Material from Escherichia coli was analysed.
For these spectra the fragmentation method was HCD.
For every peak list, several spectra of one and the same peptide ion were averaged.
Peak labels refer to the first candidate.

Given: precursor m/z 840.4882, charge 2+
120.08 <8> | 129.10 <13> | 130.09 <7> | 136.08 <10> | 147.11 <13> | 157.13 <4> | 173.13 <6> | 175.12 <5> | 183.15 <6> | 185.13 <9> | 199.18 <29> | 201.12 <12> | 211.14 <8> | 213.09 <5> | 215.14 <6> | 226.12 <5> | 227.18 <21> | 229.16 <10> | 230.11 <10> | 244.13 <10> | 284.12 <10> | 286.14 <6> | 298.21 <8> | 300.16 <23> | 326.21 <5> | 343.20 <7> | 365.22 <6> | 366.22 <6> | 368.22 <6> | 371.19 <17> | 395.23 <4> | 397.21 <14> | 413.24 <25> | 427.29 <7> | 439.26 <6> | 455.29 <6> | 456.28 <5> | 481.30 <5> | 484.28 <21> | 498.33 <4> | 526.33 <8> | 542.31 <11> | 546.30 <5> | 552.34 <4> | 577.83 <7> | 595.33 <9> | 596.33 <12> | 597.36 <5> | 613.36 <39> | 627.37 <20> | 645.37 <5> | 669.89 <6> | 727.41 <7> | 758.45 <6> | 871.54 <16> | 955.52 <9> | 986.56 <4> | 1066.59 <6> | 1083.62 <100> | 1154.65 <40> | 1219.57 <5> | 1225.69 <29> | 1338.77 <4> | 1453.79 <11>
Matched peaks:
- 147.11: y1
- 546.30: y4
- 645.37: y5
- 758.45: y6
- 871.54: y7
- 986.56: y8
- 1083.62: y9
- 542.31: y9 2+
- 1154.65: y10
- 577.83: y10 2+
- 1225.69: y11
- 1338.77: y12
- 669.89: y12 2+
- 1453.79: y13
- 727.41: y13 2+
- 227.18: b2
- 455.29: b4
- 526.33: b5
- 597.36: b6
- 129.10: y1-H2O
- 130.09: y1-NH3
- 1066.59: y9-NH3
- 199.18: a2
- 427.29: a4
- 498.33: a5
- 157.13: internal LA-CO
- 185.13: internal LA
- 213.09: internal PD
- 284.12: internal APD
- 300.16: internal DLA
- 371.19: internal DLAA
- 397.21: internal APDI
- 413.24: internal LDLA
- 439.26: internal PDII
Proposed peptide: LLDLAAPDIIVRNEK
Probability: 99%
Runners-up: nothing close
Modifications: none
Chemical formula: C75H130N20O23
Monoisotopic mass: 1678.9618 Da
Intensity explained: 64%
Bond coverage: 11 of 14
From protein: DNA-directed RNA polymerase subunit beta' (rpoC, P0A8T7)
Position in protein: 282-296
Order not fixed by the main ion series: R12-E14